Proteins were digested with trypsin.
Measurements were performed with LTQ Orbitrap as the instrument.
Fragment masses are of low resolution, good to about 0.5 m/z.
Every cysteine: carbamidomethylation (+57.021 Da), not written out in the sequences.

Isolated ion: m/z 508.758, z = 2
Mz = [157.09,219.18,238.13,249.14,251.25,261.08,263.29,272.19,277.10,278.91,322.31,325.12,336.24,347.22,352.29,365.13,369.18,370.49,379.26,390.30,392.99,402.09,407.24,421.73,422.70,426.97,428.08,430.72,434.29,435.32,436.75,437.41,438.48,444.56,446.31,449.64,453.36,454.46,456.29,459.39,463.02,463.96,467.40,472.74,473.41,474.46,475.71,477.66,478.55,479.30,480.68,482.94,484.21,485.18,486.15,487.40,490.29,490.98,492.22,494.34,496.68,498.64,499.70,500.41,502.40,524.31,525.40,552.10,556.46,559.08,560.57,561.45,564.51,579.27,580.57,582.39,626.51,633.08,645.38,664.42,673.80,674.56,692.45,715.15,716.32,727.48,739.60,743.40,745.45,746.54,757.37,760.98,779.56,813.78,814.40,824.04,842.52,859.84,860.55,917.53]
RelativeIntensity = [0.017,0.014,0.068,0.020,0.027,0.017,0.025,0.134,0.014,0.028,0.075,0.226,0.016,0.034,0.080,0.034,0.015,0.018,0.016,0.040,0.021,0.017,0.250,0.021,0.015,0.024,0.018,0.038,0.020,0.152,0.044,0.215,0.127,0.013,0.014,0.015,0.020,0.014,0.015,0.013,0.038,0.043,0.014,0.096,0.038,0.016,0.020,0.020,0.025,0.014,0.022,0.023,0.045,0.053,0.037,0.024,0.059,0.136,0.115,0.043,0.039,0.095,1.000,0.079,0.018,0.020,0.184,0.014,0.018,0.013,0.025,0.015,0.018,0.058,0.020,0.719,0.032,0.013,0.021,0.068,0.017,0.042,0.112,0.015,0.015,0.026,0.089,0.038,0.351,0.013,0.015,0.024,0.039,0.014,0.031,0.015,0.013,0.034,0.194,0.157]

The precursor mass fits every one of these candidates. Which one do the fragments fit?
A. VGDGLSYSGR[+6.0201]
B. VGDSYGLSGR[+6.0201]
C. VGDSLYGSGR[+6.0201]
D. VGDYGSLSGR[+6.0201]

Final answer: D, VGDYGSLSGR[+6.0201]. Matched fragment ions of the b and y series: 11 for A, 13 for B, 12 for C and 18 for D.

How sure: 0.99
Matched peaks:
y2+: 238.13
b3+: 272.19
y3+: 325.12
a4+: 407.24
b4+: 435.32
precursor-H2O++: 499.70
y5+: 525.40
b6+: 579.27
y6+: 582.39
a7+: 664.42
b7+: 692.45
y7-H2O+: 727.48
y7+: 745.45
y7+ isotope: 746.54
b8+: 779.56
y8+: 860.55
y9+: 917.53